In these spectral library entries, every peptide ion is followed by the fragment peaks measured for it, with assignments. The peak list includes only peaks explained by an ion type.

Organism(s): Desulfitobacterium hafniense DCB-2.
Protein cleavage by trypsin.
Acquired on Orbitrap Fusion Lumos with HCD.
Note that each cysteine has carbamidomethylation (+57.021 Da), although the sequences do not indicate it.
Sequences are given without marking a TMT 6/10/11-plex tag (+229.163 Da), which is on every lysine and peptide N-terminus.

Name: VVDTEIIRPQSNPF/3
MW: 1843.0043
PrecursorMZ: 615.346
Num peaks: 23
102.056 5 E immonium
120.082 12 F immonium
230.172 54 intact tag
263.141 100 y2
301.246 22 a1
329.242 39 b1
427.197 5 internal-PQSN
428.311 12 b2
543.340 39 b3
578.356 11 b8^2
626.377 8 b4-H2O
644.388 16 b4
690.913 5 b10^2
691.413 7 b10^2 M+1
725.424 8 b11-H2O^2
734.431 9 b11^2
734.932 10 b11^2 M+1
745.436 8 a5
773.431 47 b5
791.451 36 b12^2
886.516 20 b6
999.600 7 b7
1138.677 7 b8-NH3
Confidence: very strong, 99%